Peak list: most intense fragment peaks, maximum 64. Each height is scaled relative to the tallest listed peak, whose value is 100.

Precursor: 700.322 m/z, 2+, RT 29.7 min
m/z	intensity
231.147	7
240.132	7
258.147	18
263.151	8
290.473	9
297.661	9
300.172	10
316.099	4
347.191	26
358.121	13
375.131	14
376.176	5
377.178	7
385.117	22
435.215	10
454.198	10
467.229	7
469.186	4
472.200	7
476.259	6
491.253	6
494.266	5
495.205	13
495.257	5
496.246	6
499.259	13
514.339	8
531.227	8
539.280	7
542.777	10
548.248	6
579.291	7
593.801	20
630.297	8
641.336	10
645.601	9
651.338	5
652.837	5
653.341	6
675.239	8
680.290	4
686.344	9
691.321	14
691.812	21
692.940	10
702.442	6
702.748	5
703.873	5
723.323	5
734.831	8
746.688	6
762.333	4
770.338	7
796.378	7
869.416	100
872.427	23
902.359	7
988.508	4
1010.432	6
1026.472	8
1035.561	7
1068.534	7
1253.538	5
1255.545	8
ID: C(pyrocam)ATSKPMFFAEK
Estimated confidence: fair
Identified fragments:
- y3, 347.191
- y4, 494.266
- y5, 641.336
- y7, 869.416
- y7++, 435.215
- y8++, 499.259
- y9++, 542.777
- b3, 316.099
- b5, 531.227
- b11, 1253.538
- y2-H2O, 258.147
- y4-H2O, 476.259
- b4-H2O, 385.117
- p-H2O++, 691.321
- p-NH3++, 691.812
- int(PMFFAE), 723.323

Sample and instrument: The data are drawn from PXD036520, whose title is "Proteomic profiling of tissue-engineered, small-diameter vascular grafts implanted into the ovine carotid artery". Sample organism: Ovis aries. Proteins were proteolysed with trypsin. Instrument | timsTOF Pro.